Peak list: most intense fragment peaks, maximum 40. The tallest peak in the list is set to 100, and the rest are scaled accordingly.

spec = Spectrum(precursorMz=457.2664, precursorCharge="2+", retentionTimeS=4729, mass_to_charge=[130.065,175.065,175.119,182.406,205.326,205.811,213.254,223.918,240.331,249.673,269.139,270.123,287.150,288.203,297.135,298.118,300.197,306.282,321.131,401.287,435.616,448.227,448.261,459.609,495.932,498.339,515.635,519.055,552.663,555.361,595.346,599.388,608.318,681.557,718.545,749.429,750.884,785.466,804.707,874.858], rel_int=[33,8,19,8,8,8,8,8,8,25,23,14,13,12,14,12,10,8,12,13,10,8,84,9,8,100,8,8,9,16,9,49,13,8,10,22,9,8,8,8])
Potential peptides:
  QWTPLLR - 0.99
Formula: C43H68N12O10; Calculated mass: 912.5181 Da; Error: +0.1 ppm; Share of listed intensity explained: 56%; Bond coverage: 6 of 6; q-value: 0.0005; Protein match: Uncharacterized protein (CHLRE_08g372000v5, A0A2K3DH99); Measured neutral mass: 912.518 Da
Peak identities: y1 = 175.119; y4^2 = 249.673; a2 = 287.150; y2 = 288.203; b2-H2O = 297.135; b2-NH3 = 298.118; y5^2 = 300.197; y3 = 401.287; p-H2O^2 = 448.261; y4 = 498.339; y5 = 599.388; b5-H2O = 608.318; y6 = 785.466

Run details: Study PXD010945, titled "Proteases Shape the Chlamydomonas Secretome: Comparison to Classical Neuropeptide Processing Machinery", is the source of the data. The biological source of the sample is Chlamydomonas reinhardtii. Experimental condition: material: soluble secretome of mating gametes; extract: SDS-PAGE gel slice, tryptic digest. Enzyme: trypsin. Data were collected on Orbitrap Fusion.